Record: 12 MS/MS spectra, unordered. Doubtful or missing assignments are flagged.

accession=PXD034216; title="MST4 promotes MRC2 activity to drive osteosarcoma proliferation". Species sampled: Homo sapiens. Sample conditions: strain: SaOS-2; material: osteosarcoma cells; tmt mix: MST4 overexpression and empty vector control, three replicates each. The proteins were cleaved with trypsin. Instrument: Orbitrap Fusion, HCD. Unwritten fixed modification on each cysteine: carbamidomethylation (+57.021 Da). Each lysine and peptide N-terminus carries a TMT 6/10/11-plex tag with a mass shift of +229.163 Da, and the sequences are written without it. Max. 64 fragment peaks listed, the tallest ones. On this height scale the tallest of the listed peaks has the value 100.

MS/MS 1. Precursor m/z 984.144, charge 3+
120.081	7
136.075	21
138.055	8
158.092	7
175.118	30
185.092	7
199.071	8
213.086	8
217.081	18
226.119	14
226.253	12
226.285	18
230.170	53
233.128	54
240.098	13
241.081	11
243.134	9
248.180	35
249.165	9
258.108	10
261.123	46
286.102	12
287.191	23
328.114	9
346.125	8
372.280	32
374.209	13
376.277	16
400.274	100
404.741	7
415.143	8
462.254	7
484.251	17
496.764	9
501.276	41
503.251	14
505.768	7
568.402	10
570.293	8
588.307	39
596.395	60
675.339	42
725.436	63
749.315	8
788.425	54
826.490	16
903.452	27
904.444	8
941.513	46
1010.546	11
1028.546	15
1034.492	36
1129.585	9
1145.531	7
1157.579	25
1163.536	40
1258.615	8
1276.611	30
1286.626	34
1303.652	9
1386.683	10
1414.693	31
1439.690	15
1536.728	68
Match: GIPVETDSEEQPYLEMDLSSPQTR
Posterior probability: 99%
Alternatives: none
Interpreted peaks: b2 400.274 | y13 1536.728 | b5 725.436 | b4 596.395 | y7 788.425 | internal-PY-CO 233.128 | tag ion 230.170 | b7 941.513 | internal-PY 261.123 | y6 675.339 | y4 501.276 | y10 1163.536 | y5 588.307 | y9 1034.492 | b10 1286.626 | a2 372.280 | b11 1414.693 | y1 175.118 | y11 1276.611 | y8 903.452 | b9 1157.579 | b1 287.191 | Imm-Y 136.075 | internal-TD 217.081 | y4-NH3 484.251 | b6 826.490 | b8 1028.546 | y12 1439.690 | internal-QP 226.119 | internal-PYLE 503.251 | internal-PYL 374.209 | internal-EQ-H2O 240.098 | a4 568.402 | internal-EQ 258.108 | a11 1386.683 | internal-ETD-H2O 328.114 | internal-LE 243.134 | a9 1129.585 | internal-PYLEMD 749.315 | internal-ETD 346.125 | y11-H2O 1258.615 | internal-TD-H2O 199.071 | y5-H2O 570.293 | y10-H2O 1145.531 | internal-SP 185.092 | y1-NH3 158.092

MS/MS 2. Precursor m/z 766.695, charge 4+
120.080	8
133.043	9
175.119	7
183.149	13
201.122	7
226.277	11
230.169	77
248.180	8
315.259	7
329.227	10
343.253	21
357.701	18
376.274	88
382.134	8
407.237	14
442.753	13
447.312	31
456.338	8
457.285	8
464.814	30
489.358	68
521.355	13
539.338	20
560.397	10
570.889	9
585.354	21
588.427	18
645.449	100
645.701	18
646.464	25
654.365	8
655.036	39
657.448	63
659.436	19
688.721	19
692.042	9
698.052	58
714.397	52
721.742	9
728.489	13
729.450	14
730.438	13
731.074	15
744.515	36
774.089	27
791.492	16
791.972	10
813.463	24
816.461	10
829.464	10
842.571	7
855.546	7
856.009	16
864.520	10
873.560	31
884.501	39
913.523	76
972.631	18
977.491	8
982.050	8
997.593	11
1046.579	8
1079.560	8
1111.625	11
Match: LNQEVALNLKEDHEVEVGVLK
Posterior probability: 99%
Alternatives: none
Interpreted peaks: y4 645.449 | y1 376.274 | tag ion 230.169 | b12²⁺ 913.523 | y2 489.358 | b14³⁺ 698.052 | b4 714.397 | b13³⁺ 655.036 | b6 884.501 | y5 744.515 | y6 873.560 | b16³⁺ 774.089 | b5 813.463 | b3 585.354 | b1 343.253 | y3 588.427 | y7 972.631 | b11²⁺ 856.009 | b10²⁺ 791.492 | b15³⁺ 731.074 | b8 1111.625 | b7 997.593 | b14²⁺ 1046.579 | b13²⁺ 982.050 | internal-EDH 382.134 | a1 315.259 | y6-H2O 855.546

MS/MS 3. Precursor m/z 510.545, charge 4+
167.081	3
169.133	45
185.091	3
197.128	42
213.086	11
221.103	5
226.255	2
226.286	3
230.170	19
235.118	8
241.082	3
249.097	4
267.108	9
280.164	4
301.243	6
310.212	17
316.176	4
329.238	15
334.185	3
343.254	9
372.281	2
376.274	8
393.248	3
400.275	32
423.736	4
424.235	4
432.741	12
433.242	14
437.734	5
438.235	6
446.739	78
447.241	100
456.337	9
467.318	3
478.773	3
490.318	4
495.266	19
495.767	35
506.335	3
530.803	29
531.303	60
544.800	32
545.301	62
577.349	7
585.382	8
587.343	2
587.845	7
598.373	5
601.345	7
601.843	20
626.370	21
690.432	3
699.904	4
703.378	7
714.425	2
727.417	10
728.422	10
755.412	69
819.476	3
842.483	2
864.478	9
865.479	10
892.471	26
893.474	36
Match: LLEEQLQHEISNK
Posterior probability: 90%
Alternatives: none
Interpreted peaks: b8-H2O²⁺ 601.843 | tag ion 230.170 | b1 343.254 | b2 456.337 | b3 585.382 | y1 376.274 | y3 577.349 | y2 490.318 | y4 690.432 | y6²⁺ 478.773 | y5 819.476 | b5 842.483 | b4 714.425

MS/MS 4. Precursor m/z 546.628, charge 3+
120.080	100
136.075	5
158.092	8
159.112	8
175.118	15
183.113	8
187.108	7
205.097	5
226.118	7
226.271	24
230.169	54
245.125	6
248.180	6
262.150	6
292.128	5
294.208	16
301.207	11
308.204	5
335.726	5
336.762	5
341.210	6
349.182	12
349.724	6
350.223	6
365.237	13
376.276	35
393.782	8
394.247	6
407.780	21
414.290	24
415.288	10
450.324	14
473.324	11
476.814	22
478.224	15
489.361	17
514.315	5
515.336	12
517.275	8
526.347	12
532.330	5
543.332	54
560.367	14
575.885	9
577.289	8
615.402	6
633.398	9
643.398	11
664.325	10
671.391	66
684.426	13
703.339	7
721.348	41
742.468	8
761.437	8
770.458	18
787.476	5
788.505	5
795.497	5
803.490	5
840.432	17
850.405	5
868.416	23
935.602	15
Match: ALEQVFGSVESSR
Posterior probability: 99%
Alternatives: none
Interpreted peaks: Imm-F 120.080 | b4 671.391 | tag ion 230.169 | b3 543.332 | y7 721.348 | b2 414.290 | y8 868.416 | b5 770.458 | y1 175.118 | y4 478.224 | a3 515.336 | y3 349.182 | b1 301.207 | a4 643.398 | y6 664.325 | a5 742.468 | y5 577.289 | internal-SV-CO 159.112 | y1-NH3 158.092 | y7-H2O 703.339 | internal-SV 187.108 | y2 262.150 | y2-NH3 245.125 | internal-FGS 292.128 | y8-H2O 850.405 | internal-FG 205.097

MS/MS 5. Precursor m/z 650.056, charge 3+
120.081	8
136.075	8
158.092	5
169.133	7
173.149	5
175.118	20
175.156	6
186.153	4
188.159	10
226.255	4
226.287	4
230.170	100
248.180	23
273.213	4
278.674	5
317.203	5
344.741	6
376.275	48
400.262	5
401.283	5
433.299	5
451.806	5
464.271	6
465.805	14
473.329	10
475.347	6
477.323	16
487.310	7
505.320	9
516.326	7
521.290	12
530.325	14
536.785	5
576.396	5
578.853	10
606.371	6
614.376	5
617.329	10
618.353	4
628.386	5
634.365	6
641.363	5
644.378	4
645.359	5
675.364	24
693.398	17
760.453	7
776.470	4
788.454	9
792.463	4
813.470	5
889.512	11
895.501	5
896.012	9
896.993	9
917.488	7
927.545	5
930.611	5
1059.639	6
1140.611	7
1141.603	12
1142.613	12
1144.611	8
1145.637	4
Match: KTLEEPVSTEK
Posterior probability: 99%
Alternatives: none
Interpreted peaks: tag ion 230.170 | y1 376.275 | y4 693.398 | b5²⁺ 530.325 | b4²⁺ 465.805 | y6 889.512 | b6²⁺ 578.853 | y2 505.320 | y2-H2O 487.310 | y3 606.371 | b5 1059.639 | b2²⁺ 344.741 | b4 930.611 | b3²⁺ 401.283 | b7²⁺ 628.386 | y5 792.463 | precursor-NH3³⁺ 644.378

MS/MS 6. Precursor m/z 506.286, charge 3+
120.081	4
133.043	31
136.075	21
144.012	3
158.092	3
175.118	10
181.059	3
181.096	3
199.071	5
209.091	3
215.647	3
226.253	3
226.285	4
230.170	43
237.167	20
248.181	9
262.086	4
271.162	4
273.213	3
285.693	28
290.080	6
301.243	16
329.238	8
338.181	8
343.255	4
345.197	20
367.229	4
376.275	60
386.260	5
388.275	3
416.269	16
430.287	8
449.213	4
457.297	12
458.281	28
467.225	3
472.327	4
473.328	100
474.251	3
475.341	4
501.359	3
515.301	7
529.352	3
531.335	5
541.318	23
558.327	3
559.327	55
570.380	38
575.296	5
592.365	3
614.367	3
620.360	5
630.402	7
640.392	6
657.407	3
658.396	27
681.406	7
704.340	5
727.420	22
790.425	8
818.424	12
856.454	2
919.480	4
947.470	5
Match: DITVCEPPK
Posterior probability: 50%
Alternatives: DLTVCEPPK (50%)
These differ only by I and L, which have the same mass.
Interpreted peaks under the best match: y2 473.328 | y1 376.275 | b3 559.327 | tag ion 230.170 | y3 570.380 | Imm-C(cam) 133.043 | b2 458.281 | y3²⁺ 285.693 | b4 658.396 | b3-H2O 541.318 | b1 345.197 | y2²⁺ 237.167 | b5 818.424 | a2 430.287 | a4 630.402 | y4-H2O 681.406 | internal-CE 290.080 | b4-H2O 640.392 | b6 947.470 | a3 531.335 | a6 919.480 | internal-CE-CO 262.086

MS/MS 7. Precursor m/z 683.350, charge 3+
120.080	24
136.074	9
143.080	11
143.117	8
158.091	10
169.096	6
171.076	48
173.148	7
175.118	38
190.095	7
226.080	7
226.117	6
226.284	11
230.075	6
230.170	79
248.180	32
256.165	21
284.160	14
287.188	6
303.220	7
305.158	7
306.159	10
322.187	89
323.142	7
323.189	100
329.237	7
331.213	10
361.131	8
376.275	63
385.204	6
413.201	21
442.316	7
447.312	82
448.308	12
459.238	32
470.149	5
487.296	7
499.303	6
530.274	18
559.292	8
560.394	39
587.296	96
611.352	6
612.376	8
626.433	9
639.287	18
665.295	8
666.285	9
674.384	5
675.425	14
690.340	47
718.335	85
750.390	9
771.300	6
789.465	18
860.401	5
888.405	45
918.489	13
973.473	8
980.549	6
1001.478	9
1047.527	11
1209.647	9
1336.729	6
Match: GGDAGM(ox)PGIEENDLAK
Posterior probability: 60%
Alternatives: GGDAGMP(ox)GIEENDLAK (35%)
The site of the modification is ambiguous.
Interpreted peaks under the best match: b5 587.296 | y2 447.312 | tag ion 230.170 | y1 376.275 | b8 888.405 | y3 560.394 | b3 459.238 | y5 789.465 | b4 530.274 | y4 675.425 | b9 1001.478 | b1 287.188

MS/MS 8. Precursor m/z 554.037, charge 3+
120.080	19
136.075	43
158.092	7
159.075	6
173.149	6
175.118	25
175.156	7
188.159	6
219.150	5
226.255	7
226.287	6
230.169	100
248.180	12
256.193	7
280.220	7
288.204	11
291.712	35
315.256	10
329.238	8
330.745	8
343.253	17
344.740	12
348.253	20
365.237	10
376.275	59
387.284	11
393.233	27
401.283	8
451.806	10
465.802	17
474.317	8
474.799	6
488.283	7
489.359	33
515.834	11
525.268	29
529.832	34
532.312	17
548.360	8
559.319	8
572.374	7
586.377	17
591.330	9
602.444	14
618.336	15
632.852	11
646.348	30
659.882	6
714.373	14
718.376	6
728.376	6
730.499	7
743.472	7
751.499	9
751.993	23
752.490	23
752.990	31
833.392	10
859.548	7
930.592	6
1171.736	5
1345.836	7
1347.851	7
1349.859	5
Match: KTLEQLLK
Posterior probability: 99%
Alternatives: none
Interpreted peaks: tag ion 230.169 | y1 376.275 | b5²⁺ 529.832 | y2 489.359 | b6²⁺ 586.377 | b4²⁺ 465.802 | y3 602.444 | b2²⁺ 344.740 | b3²⁺ 401.283 | precursor-NH3³⁺ 548.360 | y5 859.548 | y4 730.499 | b4 930.592 | b6 1171.736

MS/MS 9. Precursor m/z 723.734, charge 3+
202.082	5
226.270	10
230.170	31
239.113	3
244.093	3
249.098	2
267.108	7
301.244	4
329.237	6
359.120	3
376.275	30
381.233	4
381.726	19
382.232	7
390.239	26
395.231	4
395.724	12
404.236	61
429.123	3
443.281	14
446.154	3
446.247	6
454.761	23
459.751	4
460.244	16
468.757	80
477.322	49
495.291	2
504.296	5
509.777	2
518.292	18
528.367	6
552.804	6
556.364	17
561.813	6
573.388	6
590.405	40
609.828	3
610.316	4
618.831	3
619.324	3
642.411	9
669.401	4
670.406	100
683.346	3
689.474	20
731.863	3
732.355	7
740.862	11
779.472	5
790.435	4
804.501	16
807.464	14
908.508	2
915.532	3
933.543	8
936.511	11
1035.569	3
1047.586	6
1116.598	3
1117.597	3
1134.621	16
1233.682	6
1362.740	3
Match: VNLNHEVSNEDVLTK
Posterior probability: 99%
Alternatives: none
Interpreted peaks: b4 670.406 | b6²⁺ 468.757 | b5²⁺ 404.236 | y2 477.322 | y3 590.405 | tag ion 230.170 | y1 376.275 | y4 689.474 | b7²⁺ 518.292 | b3 556.364 | y5 804.501 | b6-NH3²⁺ 460.244 | y8 1134.621 | b5 807.464 | b2 443.281 | b5-NH3²⁺ 395.724 | b11²⁺ 740.862 | b6 936.511 | a4 642.411 | y6 933.543 | internal-HE 267.108 | b11-NH3²⁺ 732.355 | b8-H2O²⁺ 552.804 | a3 528.367 | y7 1047.586 | b1 329.237 | b8²⁺ 561.813 | y9 1233.682 | internal-SN 202.082 | a5 779.472 | b5-NH3 790.435 | a1 301.244 | b6-H2O²⁺ 459.751 | b9-NH3²⁺ 610.316 | b5-H2O²⁺ 395.231 | internal-NED 359.120 | b11-H2O²⁺ 731.863 | y6-H2O 915.532 | internal-NE 244.093 | internal-SNED 446.154 | b10²⁺ 683.346 | y8-NH3 1117.597 | internal-HE-CO 239.113 | b7 1035.569 | y10 1362.740 | b9²⁺ 618.831 | y8-H2O 1116.598 | b9-H2O²⁺ 609.828 | b7-NH3²⁺ 509.777 | a6 908.508 | internal-HE-H2O 249.098

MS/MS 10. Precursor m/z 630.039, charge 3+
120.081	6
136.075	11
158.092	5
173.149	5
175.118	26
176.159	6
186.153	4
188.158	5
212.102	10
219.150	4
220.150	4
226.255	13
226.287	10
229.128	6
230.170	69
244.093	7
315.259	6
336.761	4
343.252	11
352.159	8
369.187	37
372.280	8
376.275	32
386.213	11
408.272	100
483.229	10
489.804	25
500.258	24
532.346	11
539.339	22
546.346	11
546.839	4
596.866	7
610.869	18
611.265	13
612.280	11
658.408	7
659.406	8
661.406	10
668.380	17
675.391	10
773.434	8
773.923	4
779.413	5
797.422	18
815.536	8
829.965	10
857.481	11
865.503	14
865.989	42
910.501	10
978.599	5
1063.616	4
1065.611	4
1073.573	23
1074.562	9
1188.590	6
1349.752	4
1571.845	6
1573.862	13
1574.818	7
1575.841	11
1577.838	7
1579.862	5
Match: LKDYLEEYK
Posterior probability: 99%
Alternatives: none
Interpreted peaks: b3²⁺ 408.272 | tag ion 230.170 | y1 376.275 | b4²⁺ 489.804 | y6 1073.573 | y2 539.339 | b6²⁺ 610.869 | y4 797.422 | y3 668.380 | b5²⁺ 546.346 | Imm-Y 136.075 | b1 343.252 | b7²⁺ 675.391 | y5 910.501 | b3 815.536 | y8²⁺ 773.434 | a1 315.259 | y7 1188.590 | y4-H2O 779.413 | b4 978.599 | b7 1349.752

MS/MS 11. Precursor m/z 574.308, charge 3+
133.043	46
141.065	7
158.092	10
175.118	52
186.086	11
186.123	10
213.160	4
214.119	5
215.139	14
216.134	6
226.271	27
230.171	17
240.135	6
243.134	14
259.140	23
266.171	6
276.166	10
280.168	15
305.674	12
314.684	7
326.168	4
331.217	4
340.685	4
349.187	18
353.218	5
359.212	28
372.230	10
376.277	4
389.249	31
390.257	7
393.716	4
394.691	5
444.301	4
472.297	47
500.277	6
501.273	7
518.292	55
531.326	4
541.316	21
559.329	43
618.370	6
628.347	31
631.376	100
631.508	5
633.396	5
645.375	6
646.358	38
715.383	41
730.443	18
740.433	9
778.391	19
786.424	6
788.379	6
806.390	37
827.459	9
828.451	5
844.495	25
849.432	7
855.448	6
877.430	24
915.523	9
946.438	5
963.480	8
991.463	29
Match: ELSSCANVLELTR
Posterior probability: 99%
Alternatives: none
Interpreted peaks: y5 631.376 | y4 518.292 | y1 175.118 | b2 472.297 | Imm-C(cam) 133.043 | b3 559.329 | b4 646.358 | b5 806.390 | b4-H2O 628.347 | y3 389.249 | b7 991.463 | b1 359.212 | b6 877.430 | y2-NH3 259.140 | b3-H2O 541.316 | a5 778.391 | y6 730.443 | tag ion 230.171 | internal-LE 243.134 | internal-LT 215.139 | internal-AN 186.086 | y3-H2O²⁺ 186.123 | y1-NH3 158.092 | y2 276.166 | y8 915.523 | y7-NH3 827.459 | a7 963.480 | a6 849.432 | b5-H2O 788.379 | y4-H2O 500.277 | internal-NV 214.119 | internal-VL 213.160 | a2 444.301 | a1 331.217

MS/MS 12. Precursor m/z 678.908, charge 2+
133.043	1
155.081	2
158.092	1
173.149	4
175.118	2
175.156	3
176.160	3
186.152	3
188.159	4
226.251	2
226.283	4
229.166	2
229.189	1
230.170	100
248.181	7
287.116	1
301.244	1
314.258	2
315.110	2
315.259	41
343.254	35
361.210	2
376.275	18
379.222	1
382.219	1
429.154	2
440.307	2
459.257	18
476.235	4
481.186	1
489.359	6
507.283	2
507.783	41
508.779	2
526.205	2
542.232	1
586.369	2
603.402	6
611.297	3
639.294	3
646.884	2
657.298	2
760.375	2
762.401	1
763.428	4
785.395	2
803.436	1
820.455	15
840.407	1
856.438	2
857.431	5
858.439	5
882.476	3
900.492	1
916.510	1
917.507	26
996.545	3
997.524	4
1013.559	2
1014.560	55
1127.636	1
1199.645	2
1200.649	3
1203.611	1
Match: IPPGCNLK
Posterior probability: 99%
Alternatives: none
Interpreted peaks: tag ion 230.170 | y7 1014.560 | a1 315.259 | y7²⁺ 507.783 | b1 343.254 | y6 917.507 | y1 376.275 | y6²⁺ 459.257 | y5 820.455 | y2 489.359 | y3 603.402 | y4 763.428 | y7-NH3 997.524 | internal-PPGCNL 639.294 | internal-PGC 315.110 | internal-PPGCN 526.205 | internal-PG 155.081 | internal-PGCN 429.154 | b2 440.307 | Imm-C(cam) 133.043 | y4²⁺ 382.219